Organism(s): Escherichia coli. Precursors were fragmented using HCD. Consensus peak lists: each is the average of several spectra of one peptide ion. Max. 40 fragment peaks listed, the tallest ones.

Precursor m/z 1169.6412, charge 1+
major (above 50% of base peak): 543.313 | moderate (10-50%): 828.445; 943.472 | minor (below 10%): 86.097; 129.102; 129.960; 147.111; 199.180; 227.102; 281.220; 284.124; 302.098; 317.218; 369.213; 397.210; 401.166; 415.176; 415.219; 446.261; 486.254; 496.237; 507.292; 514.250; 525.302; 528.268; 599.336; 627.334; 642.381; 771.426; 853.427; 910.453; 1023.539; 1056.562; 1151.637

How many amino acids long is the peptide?
11 residues in total.

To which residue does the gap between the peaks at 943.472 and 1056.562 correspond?
That is a gap of 113.090, so it matches leucine or isoleucine (L/I) (residue mass 113.084).

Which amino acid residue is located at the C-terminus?
Lysine [K].

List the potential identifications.
IIN[Deamidated]GEVPEGLK, probability 0.99

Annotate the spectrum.
86.097 -> immonium L/I; 129.102 -> y1-H2O; 147.111 -> y1; 199.180 -> a2; 227.102 -> internal PE; 284.124 -> internal PEG; 302.098 -> internal N[Deamidated]GE; 317.218 -> y3; 397.210 -> internal PEGL; 401.166 -> internal N[Deamidated]GEV; 415.176 -> internal IN[Deamidated]GE; 446.261 -> y4; 525.302 -> y5-H2O; 528.268 -> b5; 543.313 -> y5; 599.336 -> a6; 627.334 -> b6; 642.381 -> y6; 771.426 -> y7; 828.445 -> y8; 853.427 -> b8; 910.453 -> b9; 943.472 -> y9; 1023.539 -> b10; 1056.562 -> y10; 1151.637 -> precursor-H2O